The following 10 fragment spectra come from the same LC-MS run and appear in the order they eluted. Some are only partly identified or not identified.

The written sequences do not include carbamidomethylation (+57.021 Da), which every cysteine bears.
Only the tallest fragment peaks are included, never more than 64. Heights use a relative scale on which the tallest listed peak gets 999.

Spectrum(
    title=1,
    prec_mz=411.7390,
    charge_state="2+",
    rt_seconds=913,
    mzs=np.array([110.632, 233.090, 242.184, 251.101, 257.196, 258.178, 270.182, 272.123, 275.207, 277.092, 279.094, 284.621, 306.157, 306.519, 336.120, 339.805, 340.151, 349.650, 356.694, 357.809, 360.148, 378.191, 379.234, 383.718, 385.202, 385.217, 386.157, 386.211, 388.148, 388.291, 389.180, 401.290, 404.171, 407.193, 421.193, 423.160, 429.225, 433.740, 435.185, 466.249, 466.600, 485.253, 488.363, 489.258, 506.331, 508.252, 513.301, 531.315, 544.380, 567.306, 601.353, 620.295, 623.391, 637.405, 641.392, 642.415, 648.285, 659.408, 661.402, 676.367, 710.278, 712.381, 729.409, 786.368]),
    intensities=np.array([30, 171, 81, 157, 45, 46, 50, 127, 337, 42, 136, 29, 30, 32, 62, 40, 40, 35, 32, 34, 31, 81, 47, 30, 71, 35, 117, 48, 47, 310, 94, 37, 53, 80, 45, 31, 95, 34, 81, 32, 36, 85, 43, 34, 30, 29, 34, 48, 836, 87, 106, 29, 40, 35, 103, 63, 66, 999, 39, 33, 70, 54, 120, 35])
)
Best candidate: YDGVIKK (very high, 99%)
Mass error: -1.5 ppm; Measured neutral mass: 821.463 Da
Explained peaks: 242.184 -> internal IK, 251.101 -> a2, 257.196 -> y2-H2O, 258.178 -> y2-NH3, 270.182 -> internal GVI, 272.123 -> internal DGV, 275.207 -> y2, 279.094 -> b2, 336.120 -> b3, 388.291 -> y3, 407.193 -> a4, 435.185 -> b4, 544.380 -> y5, 641.392 -> y6-H2O, 659.408 -> y6, 676.367 -> b6

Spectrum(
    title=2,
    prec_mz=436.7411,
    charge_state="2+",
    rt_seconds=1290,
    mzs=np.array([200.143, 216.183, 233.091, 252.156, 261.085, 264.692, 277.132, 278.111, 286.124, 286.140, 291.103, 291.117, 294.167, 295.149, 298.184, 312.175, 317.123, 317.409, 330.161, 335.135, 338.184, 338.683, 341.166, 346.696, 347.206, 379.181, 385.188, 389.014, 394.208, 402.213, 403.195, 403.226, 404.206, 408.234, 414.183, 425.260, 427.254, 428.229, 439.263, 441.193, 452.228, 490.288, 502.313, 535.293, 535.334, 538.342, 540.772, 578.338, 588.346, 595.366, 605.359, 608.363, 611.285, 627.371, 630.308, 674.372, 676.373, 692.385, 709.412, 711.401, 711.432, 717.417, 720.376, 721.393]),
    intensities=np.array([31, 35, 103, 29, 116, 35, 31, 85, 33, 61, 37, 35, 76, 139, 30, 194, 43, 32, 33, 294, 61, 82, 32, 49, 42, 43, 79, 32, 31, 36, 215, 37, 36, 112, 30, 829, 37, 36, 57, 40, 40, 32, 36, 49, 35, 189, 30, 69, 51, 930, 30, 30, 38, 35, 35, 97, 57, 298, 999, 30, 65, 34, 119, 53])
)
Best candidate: YNGLIHR (very high, 99%)
Mass error: +1.4 ppm; Measured neutral mass: 871.468 Da
Explained peaks: 261.085 -> b2-NH3, 278.111 -> b2, 294.167 -> y2-H2O, 295.149 -> y2-NH3, 298.184 -> y5(2+), 312.175 -> y2, 317.123 -> b3-H2O, 335.135 -> b3, 341.166 -> b6-NH3(2+), 346.696 -> y6-NH3(2+), 408.234 -> y3-NH3, 425.260 -> y3, 428.229 -> precursor-NH3(2+), 538.342 -> y4, 578.338 -> y5-NH3, 595.366 -> y5, 692.385 -> y6-NH3, 709.412 -> y6

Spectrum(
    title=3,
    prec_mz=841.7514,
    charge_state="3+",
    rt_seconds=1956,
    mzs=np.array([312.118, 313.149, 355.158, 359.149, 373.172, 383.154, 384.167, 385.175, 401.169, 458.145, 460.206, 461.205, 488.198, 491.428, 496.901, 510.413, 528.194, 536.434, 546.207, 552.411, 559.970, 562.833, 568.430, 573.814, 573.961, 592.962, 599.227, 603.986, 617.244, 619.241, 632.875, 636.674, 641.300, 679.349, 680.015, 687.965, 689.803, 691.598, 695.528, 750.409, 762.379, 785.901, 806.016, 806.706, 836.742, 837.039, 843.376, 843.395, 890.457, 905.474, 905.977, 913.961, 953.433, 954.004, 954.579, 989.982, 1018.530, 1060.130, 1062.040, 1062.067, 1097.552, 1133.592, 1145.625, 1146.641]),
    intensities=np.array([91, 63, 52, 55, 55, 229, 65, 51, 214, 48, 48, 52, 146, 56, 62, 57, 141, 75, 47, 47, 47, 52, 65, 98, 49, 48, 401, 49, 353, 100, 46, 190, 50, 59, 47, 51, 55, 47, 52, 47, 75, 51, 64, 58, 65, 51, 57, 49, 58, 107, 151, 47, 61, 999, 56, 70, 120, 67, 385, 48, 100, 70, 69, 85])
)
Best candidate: EEAASEPPAAAPDAAPPPPDRPIEK (high, 90%)
Mass error: +1.4 ppm; Measured neutral mass: 2522.232 Da
Explained peaks: 312.118 -> b3-H2O, 373.172 -> a4, 383.154 -> b4-H2O, 401.169 -> b4, 460.206 -> a5, 488.198 -> b5, 599.227 -> b6-H2O, 617.244 -> b6, 750.409 -> y14(2+), 785.901 -> y15(2+), 905.474 -> y18(2+), 905.977 -> y18(2+)+i, 953.433 -> b10, 954.004 -> y19(2+), 1018.530 -> y20(2+), 1062.040 -> y21(2+), 1097.552 -> y22(2+), 1145.625 -> y10

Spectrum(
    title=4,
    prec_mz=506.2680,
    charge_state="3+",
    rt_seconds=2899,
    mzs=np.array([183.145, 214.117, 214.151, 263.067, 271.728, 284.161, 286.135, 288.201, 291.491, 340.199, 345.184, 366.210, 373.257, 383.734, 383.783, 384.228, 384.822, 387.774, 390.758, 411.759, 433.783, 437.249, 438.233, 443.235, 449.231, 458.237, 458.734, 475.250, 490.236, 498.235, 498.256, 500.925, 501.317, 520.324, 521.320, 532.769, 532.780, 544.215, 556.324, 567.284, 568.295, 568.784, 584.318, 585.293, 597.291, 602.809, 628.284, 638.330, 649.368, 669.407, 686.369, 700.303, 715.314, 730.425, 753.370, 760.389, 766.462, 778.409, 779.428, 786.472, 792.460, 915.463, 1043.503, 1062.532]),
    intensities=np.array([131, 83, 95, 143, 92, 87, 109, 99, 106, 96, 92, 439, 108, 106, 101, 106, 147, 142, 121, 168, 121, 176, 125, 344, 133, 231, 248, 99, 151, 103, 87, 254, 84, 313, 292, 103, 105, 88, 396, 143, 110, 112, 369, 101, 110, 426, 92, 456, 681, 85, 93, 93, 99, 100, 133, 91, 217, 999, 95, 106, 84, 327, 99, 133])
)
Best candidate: QLAAAFHEEFVVR (very high, 99%)
Mass error: -0.8 ppm; Measured neutral mass: 1515.782 Da
Explained peaks: 214.117 -> internal AAA, 214.151 -> a2, 366.210 -> b4-H2O, 373.257 -> y3, 384.228 -> b4, 437.249 -> b5-H2O, 438.233 -> b5-NH3, 449.231 -> y7-H2O(2+), 458.237 -> y7(2+), 490.236 -> b9-H2O(2+), 520.324 -> y4, 567.284 -> y9(2+), 584.318 -> b6-H2O, 585.293 -> b6-NH3, 602.809 -> y10(2+), 638.330 -> y11(2+), 649.368 -> y5, 686.369 -> y12-NH3(2+), 760.389 -> y6-H2O, 778.409 -> y6, 915.463 -> y7, 1062.532 -> y8

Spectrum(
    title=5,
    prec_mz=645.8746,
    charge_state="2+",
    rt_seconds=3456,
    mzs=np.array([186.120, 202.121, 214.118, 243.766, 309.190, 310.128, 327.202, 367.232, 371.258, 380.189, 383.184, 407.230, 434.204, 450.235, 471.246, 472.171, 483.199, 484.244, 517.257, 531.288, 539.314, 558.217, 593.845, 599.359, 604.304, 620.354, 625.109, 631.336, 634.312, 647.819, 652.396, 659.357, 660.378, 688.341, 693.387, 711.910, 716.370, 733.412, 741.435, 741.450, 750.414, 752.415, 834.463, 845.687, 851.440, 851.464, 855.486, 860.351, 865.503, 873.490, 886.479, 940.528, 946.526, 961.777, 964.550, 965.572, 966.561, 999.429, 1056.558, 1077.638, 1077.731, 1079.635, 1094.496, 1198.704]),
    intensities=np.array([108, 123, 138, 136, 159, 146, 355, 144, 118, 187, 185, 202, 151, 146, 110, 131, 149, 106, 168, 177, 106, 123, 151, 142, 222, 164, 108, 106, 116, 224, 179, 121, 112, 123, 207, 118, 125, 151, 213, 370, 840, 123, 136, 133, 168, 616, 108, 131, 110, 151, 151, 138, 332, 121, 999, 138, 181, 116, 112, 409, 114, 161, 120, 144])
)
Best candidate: NVLLTGATGFLGK (high, 90%)
Mass error: +0.2 ppm; Measured neutral mass: 1289.735 Da
Explained peaks: 186.120 -> a2, 214.118 -> b2, 309.190 -> b3-H2O, 327.202 -> b3, 539.314 -> y11(2+), 693.387 -> y7, 750.414 -> y8, 752.415 -> b8-H2O, 851.464 -> y9, 946.526 -> y10-H2O, 964.550 -> y10, 1077.638 -> y11

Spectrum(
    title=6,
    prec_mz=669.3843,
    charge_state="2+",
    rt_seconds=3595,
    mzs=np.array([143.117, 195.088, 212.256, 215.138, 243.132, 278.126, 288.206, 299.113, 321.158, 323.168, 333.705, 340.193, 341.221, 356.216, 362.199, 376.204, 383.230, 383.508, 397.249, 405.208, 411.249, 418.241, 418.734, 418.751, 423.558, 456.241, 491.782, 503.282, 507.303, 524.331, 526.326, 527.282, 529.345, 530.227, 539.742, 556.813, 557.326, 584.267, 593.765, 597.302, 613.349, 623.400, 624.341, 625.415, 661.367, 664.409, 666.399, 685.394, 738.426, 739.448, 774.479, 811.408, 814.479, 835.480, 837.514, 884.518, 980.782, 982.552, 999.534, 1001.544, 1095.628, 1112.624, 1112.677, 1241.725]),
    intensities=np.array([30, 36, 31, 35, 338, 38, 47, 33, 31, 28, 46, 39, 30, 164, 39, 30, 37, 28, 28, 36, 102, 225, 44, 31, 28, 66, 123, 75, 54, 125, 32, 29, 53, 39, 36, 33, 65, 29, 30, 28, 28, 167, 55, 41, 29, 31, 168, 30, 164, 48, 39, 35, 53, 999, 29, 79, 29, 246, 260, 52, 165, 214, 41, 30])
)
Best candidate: LEIFPDVLVHR (very high, 99%)
Mass error: +2.8 ppm; Measured neutral mass: 1336.754 Da
Explained peaks: 215.138 -> a2, 243.132 -> b2, 356.216 -> b3, 411.249 -> y3, 418.241 -> y7(2+), 491.782 -> y8(2+), 503.282 -> b4, 507.303 -> y4-NH3, 524.331 -> y4, 623.400 -> y5, 661.367 -> internal PDVLVH, 738.426 -> y6, 835.480 -> y7, 982.552 -> y8, 1095.628 -> y9

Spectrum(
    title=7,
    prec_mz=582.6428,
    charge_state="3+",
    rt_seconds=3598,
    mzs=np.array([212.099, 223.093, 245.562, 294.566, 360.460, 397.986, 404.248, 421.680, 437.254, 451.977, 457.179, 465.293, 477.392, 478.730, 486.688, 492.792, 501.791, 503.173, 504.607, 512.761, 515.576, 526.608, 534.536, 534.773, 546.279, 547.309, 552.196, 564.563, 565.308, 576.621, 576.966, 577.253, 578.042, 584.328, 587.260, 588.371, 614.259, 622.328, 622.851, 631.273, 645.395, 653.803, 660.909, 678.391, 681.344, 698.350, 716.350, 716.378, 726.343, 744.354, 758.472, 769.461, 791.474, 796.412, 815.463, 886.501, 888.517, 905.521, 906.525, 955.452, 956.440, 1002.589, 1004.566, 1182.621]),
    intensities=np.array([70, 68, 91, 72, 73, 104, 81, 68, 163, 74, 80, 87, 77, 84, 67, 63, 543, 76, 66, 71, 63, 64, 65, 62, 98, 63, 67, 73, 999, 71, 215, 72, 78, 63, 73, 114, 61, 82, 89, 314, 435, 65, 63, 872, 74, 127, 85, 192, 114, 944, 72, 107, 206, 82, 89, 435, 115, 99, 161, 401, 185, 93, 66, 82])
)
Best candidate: EREESLPNLLQYVR (very high, 99%)
Mass error: -2.4 ppm; Measured neutral mass: 1744.907 Da
Explained peaks: 437.254 -> y3, 501.791 -> y8(2+), 534.773 -> b9(2+), 565.308 -> y4, 576.966 -> precursor-NH3(3+), 631.273 -> b5, 678.391 -> y5, 726.343 -> b6-H2O, 744.354 -> b6, 791.474 -> y6, 905.521 -> y7, 955.452 -> b8, 1002.589 -> y8

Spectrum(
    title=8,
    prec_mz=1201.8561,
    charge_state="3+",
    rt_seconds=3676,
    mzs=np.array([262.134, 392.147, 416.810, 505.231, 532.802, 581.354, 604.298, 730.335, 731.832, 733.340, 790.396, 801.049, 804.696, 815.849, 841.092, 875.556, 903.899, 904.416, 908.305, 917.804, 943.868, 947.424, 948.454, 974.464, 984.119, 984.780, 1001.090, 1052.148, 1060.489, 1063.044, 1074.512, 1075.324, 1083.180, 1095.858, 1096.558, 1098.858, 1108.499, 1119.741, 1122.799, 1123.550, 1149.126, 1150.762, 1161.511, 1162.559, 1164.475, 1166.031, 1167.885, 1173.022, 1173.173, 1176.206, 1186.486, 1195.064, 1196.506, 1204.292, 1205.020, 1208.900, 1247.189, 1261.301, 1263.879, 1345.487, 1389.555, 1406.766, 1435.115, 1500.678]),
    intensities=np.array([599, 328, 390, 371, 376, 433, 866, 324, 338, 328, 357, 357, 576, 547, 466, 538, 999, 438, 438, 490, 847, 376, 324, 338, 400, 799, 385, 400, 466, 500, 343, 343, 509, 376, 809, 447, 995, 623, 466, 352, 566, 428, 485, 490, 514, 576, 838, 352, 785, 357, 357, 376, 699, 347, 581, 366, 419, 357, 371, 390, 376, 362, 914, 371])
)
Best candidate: IFDEVMGCFSDSPPQSPTFPEAGHTSLYDEDK (low, 60%)
Measured neutral mass: 3602.546 Da
Explained peaks: 505.231 -> b4, 604.298 -> b5, 903.899 -> y16(2+), 947.424 -> y17(2+), 1108.499 -> y20(2+), 1186.486 -> b10, 1435.115 -> y26(2+)

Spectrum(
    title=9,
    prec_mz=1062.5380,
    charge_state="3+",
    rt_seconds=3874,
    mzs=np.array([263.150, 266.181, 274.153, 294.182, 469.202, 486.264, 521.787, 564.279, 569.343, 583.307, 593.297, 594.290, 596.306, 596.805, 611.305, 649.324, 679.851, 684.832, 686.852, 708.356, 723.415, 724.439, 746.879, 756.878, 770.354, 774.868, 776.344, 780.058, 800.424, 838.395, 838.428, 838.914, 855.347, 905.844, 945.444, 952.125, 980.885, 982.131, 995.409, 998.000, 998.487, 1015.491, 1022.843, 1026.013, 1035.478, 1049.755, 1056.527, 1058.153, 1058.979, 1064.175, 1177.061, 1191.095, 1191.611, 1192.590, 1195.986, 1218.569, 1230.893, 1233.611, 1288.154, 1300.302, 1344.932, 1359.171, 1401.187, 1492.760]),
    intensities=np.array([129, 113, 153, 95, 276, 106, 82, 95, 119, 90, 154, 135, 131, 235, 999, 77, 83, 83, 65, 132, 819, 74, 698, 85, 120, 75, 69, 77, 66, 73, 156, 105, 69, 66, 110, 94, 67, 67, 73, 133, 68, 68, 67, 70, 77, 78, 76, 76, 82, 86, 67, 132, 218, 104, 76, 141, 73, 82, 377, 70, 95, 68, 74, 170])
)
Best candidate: SETPPVPPPPPYLASYPGFPENGAPGPPISR (low, 60%)
Measured neutral mass: 3184.592 Da
Explained peaks: 294.182 -> internal PPV, 469.202 -> internal PENGA, 569.343 -> y5, 583.307 -> a6, 593.297 -> b6-H2O, 596.306 -> y12(2+), 611.305 -> b6, 708.356 -> b7, 723.415 -> y7, 746.879 -> y15(2+), 1056.527 -> precursor-H2O(3+), 1191.095 -> y23(2+), 1191.611 -> y12, 1288.154 -> y25(2+), 1492.760 -> y15

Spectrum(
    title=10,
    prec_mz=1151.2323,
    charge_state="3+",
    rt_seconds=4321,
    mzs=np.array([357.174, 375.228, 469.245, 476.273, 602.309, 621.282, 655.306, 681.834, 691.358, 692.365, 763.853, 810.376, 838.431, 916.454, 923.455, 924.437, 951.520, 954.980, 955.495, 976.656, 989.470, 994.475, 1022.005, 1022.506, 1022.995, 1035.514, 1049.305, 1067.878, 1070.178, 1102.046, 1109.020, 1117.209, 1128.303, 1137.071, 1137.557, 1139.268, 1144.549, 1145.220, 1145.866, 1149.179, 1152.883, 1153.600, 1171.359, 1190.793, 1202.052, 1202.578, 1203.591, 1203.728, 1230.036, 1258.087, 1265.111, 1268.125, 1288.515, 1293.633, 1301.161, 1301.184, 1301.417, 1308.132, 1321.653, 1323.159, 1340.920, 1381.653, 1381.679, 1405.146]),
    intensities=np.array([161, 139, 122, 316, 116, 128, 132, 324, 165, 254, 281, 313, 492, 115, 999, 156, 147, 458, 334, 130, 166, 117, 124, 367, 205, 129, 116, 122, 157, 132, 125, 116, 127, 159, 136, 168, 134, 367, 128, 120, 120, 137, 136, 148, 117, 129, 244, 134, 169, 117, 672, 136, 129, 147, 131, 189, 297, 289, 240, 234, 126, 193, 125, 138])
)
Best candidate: SHNTDAALLPCISYPAFALDDEVLFSQTLDK (high, 90%)
Mass error: +2.8 ppm; Measured neutral mass: 3450.675 Da
Explained peaks: 375.228 -> y3, 476.273 -> y4, 681.834 -> b13-H2O(2+), 691.358 -> y6, 763.853 -> b14-NH3(2+), 810.376 -> b8, 838.431 -> y7, 923.455 -> b9, 951.520 -> y8, 954.980 -> y17(2+), 1022.005 -> b19(2+), 1145.220 -> precursor-H2O(3+), 1265.111 -> y22(2+), 1293.633 -> b12, 1321.653 -> y23(2+)

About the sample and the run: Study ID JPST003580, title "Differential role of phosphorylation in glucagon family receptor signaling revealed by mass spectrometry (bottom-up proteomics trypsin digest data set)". The sample was sourced from Homo sapiens. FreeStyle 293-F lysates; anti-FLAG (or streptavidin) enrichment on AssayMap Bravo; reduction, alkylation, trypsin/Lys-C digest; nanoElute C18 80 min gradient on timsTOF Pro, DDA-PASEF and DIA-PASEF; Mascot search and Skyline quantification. Recorded for this sample: strain: FreeStyle 293-F; material: cells; treatment: biotinylated GCGR antagonist; dose: 1 µM; time: 10 min. Digested with trypsin.